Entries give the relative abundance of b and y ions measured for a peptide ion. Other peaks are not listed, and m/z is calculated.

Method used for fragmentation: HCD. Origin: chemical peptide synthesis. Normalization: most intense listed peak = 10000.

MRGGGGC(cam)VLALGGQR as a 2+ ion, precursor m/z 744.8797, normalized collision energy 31
175.119/8198 (y1)
288.149/4500 (b2)
360.199/900 (y3)
388.171/600 (b8++)
417.220/5098 (y4)
444.713/900 (b9++)
459.213/500 (b5)
530.305/2400 (y5)
601.342/3899 (y6)
676.265/800 (b7)
679.359/1300 (y14++)
714.426/4500 (y7)
775.334/2500 (b8)
813.494/1500 (y8)
959.455/4500 (b10)
973.525/1200 (y9)
1030.546/1100 (y10)
1072.539/4800 (b11)
1087.568/1400 (y11)
1129.561/2100 (b12)
1144.589/1400 (y12)
1186.582/1100 (b13)
1201.611/10000 (y13)
1314.641/3301 (b14)

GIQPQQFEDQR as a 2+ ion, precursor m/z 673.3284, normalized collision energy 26
171.113/1500 (b2)
175.119/200 (y1)
299.171/2200 (b3)
303.178/1200 (y2)
418.204/500 (y3)
475.720/200 (y7++)
524.246/6201 (y8++)
547.247/700 (y4)
588.276/1000 (y9++)
652.341/100 (b6)
694.315/1200 (y5)
822.374/900 (y6)
950.433/300 (y7)
1047.485/10000 (y8)
1175.544/200 (y9)

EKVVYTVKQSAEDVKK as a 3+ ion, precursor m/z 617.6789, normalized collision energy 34
147.113/8535 (y1)
258.145/4390 (b2)
275.208/7559 (y2)
345.195/488 (y6++)
357.213/9023 (b3)
374.276/6831 (y3)
452.740/488 (y8++)
456.282/1708 (b4)
474.282/244 (b8++)
489.303/2195 (y4)
516.788/3901 (y9++)
566.322/1951 (y10++)
616.846/5366 (y11++)
618.346/2439 (y5)
619.345/1464 (b5)
689.383/4146 (y6)
698.378/10000 (y12++)
720.393/975 (b6)
747.912/6587 (y13++)
776.415/8291 (y7)
797.446/7319 (y14++)
819.461/1219 (b7)
904.473/6099 (y8)
1032.568/5122 (y9)
1131.637/1951 (y10)
1232.684/1464 (y11)
1233.684/732 (b11)
1395.748/732 (y12)

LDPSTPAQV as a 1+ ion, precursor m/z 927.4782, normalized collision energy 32
229.118/1700 (b2)
246.145/2700 (y2)
317.182/900 (y3)
326.171/500 (b3)
414.235/10000 (y4)
514.251/800 (b5)
515.282/1200 (y5)
682.341/300 (b7)
699.367/2300 (y7)
810.399/300 (b8)

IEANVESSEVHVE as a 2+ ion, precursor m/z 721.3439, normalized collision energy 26
243.134/9902 (b2)
247.129/400 (y2)
314.171/3000 (b3)
384.188/3701 (y3)
428.214/2700 (b4)
483.256/1500 (y4)
507.741/300 (y9++)
527.282/2900 (b5)
564.762/200 (y10++)
598.283/700 (b11++)
600.281/700 (y11++)
612.299/900 (y5)
647.817/400 (b12++)
656.325/700 (b6)
664.802/300 (y12++)
699.331/1899 (y6)
743.357/600 (b7)
786.363/5298 (y7)
915.405/10000 (y8)
959.432/100 (b9)
1014.474/2900 (y9)
1058.500/100 (b10)
1128.517/2500 (y10)
1195.559/100 (b11)
1199.554/4900 (y11)
1328.596/600 (y12)